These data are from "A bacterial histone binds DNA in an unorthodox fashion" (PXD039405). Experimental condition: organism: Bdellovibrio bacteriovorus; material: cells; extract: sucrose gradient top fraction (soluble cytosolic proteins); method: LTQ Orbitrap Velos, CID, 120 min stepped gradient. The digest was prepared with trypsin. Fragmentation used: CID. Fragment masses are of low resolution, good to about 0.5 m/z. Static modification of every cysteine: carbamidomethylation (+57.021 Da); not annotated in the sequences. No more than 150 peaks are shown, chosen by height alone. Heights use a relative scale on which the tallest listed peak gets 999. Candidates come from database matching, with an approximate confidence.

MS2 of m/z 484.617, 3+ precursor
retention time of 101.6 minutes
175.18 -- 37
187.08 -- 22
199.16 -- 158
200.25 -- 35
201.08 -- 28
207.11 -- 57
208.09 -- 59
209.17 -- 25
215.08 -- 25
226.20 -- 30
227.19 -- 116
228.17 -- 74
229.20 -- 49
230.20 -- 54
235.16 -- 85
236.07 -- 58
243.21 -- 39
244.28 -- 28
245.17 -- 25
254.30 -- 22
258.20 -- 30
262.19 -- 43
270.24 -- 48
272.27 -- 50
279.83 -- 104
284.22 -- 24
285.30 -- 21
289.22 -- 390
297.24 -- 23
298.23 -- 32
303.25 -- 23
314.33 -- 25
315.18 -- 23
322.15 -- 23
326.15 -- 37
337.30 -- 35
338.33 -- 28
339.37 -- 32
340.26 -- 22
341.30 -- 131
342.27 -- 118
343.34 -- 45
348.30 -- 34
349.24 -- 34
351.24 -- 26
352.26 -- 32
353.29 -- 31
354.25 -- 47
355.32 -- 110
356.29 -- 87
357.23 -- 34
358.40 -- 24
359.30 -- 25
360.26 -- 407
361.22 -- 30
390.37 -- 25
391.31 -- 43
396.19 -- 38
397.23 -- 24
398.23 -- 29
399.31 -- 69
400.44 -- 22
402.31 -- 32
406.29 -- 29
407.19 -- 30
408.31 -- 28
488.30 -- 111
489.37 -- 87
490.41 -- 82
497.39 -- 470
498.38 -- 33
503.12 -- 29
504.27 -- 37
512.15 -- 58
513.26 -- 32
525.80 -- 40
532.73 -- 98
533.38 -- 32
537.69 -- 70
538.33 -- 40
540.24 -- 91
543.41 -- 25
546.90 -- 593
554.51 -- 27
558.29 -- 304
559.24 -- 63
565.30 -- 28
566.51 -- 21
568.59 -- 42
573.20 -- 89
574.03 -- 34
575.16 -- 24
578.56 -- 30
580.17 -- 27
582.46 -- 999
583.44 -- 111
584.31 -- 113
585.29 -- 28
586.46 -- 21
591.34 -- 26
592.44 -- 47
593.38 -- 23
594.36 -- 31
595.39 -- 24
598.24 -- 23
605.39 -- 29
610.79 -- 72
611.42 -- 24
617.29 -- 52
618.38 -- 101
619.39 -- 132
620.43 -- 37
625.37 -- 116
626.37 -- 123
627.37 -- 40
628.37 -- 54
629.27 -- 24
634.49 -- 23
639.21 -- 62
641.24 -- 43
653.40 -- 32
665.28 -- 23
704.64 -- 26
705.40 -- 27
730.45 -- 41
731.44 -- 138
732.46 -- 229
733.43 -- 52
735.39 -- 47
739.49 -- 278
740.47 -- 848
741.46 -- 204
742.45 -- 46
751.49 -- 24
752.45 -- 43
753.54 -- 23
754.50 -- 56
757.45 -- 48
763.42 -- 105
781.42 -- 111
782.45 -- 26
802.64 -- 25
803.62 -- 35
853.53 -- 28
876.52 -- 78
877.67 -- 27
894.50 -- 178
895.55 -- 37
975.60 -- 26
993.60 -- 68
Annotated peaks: 175.18 [y1], 243.21 [b2], 279.83 [y6++], 289.22 [y3], 360.26 [y4], 361.22 [y4 isotope], 399.31 [b3], 400.44 [b3 isotope], 488.30 [b9-H2O++], 497.39 [b9++], 540.24 [y6-H2O], 546.90 [b10++], 558.29 [y6], 559.24 [y6 isotope], 582.46 [b11++], 763.42 [b7-H2O], 781.42 [b7], 782.45 [b7 isotope], 894.50 [b8], 895.55 [b8 isotope], 993.60 [b9]
Leading candidate: EIRPGDLIVVAGGR 0.99
Modified residues: none | Formula: C63H110N20O19 | Intensity explained: 37% | Backbone bonds with an ion: 8 of 13 | Protein match: Phosphoribosylformylglycinamidine synthase subunit PurL (purL, Q6MIZ0) | Residues: 445-458 | Precursor neutral mass: 1450.829 Da